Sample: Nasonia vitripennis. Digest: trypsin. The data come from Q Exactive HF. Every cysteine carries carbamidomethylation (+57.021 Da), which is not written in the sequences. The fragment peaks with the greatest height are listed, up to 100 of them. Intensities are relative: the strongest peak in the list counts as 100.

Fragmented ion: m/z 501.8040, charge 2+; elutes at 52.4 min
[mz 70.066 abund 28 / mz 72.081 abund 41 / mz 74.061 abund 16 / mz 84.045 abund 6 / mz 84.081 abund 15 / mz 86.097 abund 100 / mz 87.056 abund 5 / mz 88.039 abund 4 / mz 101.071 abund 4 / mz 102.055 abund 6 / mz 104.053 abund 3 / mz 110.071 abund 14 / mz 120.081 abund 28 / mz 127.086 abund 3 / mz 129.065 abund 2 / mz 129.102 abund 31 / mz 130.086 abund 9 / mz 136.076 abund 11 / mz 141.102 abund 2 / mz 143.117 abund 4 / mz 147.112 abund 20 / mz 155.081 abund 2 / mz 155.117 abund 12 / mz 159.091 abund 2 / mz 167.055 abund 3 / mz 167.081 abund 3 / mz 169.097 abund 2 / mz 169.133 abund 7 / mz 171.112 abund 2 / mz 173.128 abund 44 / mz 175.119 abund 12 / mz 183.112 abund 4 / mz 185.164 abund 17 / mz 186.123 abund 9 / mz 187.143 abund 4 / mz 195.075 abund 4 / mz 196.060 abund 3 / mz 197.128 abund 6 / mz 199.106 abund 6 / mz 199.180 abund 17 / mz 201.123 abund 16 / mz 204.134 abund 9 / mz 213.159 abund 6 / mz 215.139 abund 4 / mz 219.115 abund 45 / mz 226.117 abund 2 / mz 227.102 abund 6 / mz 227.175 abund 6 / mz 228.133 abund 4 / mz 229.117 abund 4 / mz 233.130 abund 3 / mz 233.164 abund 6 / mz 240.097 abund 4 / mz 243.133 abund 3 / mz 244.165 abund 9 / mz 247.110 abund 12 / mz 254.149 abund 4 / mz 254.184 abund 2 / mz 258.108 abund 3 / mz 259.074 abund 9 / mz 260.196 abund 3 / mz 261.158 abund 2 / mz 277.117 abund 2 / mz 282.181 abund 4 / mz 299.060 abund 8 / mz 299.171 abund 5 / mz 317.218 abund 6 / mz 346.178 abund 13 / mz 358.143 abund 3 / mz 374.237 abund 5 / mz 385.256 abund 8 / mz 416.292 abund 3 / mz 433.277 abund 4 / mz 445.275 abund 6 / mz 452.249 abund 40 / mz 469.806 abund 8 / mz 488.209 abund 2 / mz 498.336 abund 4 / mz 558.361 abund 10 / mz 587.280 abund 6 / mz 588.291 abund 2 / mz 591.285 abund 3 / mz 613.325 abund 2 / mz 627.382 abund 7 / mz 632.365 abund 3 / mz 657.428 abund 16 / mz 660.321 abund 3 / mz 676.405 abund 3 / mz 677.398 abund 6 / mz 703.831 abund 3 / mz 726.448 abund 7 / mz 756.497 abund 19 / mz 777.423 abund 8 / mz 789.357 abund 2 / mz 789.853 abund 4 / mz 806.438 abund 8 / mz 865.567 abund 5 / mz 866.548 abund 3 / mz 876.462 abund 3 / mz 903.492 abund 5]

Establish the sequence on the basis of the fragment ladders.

The precursor's neutral mass is 1001.593 Da, given m/z 501.8040 and charge 2+.

y series, read from the C-terminus, beginning at water plus a proton (19.018):
y1 147.112: +128.094 = K
y2 260.196: +113.084 = L/I
y3 374.237: +114.041 = N
y4 445.275: +71.038 = A
y5 558.361: +113.086 = L/I
y6 657.428: +99.067 = V
y7 756.497: +99.069 = V
What remains between the final y ion and the whole peptide (MH+)? 246.10 = maybe M(+15.99) + V; order not shown

From a start of one proton (1.007), the b ions read from the N-terminal end:
b2 247.110: +246.103 = maybe M(+15.99) + V; order not shown
b3 346.178: +99.068 = V

The steps fix (246.103 Da)VVLANLK, where a mass stands for residues that they leave open. Any L could be I.

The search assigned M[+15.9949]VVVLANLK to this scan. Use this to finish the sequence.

- M[+15.9949]V: calculated 246.104, observed 246.103
Whole peptide: calculated 1001.594 Da, measured 1001.593.

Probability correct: 99%
Annotation: immonium V = 72.081, immonium K-NH3 = 84.081, immonium L/I = 86.097, immonium N = 87.056, immonium M = 104.053, y1-H2O = 129.102, y1-NH3 = 130.086, y1 = 147.112, b2-CH4SO = 183.112, a2 = 219.115, b2 = 247.110, y2 = 260.196, b3-CH4SO = 282.181, internal-LAN = 299.171, b3 = 346.178, y3 = 374.237, y4 = 445.275, parent-CH4SO^2 = 469.806, y5 = 558.361, y6 = 657.428, y7 = 756.497